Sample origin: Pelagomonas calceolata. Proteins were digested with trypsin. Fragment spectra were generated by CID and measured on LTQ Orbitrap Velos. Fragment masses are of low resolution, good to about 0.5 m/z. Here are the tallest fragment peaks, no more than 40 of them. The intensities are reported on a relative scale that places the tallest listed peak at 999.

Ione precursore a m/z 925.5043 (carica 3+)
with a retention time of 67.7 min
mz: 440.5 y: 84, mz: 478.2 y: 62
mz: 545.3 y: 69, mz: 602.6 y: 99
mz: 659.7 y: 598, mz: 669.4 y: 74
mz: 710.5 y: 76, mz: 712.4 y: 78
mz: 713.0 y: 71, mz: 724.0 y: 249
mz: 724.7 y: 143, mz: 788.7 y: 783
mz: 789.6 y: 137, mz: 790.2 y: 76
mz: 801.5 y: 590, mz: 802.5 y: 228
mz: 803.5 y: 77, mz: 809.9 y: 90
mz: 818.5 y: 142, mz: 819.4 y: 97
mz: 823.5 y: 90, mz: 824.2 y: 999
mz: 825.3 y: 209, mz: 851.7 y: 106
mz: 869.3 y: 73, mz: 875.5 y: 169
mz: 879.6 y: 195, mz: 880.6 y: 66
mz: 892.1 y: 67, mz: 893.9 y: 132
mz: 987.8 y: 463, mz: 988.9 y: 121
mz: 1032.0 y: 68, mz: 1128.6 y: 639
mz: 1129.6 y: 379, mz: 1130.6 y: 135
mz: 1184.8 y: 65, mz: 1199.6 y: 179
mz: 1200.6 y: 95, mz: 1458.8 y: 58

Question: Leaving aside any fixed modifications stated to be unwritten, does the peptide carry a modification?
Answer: Yes, the peptide has a TMT 6/10/11-plex tag on the N-terminus.

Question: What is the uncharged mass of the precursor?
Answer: 2773.491 Da, from (m/z − 1.00728) × 3.

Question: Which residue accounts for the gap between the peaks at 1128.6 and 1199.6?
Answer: That is a gap of 71.0, so it matches alanine (A) (residue mass 71.0).

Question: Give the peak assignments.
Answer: y4 (478.2), y7 (801.5), y10 (1128.6), y11 (1199.6), b4 (669.4), b6 (879.6), b6²⁺ (440.5), b8²⁺ (545.3), b10²⁺ (659.7), b11²⁺ (724.0), b12²⁺ (788.7), b13²⁺ (824.2), b16²⁺ (987.8), a6 (851.7), y7 13C (802.5), b6 13C (880.6), y10 13C (1129.6), y11 13C (1200.6)

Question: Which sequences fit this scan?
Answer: [+229.1629]-RPSVPIPILDEEAPDDPILAMTR
ID confidence: 0.99

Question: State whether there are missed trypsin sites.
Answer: No missed sites.

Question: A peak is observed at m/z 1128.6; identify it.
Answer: Identity of m/z 1128.6: y10 - the last 10 residues (PDDPILAMTR), charge 1+.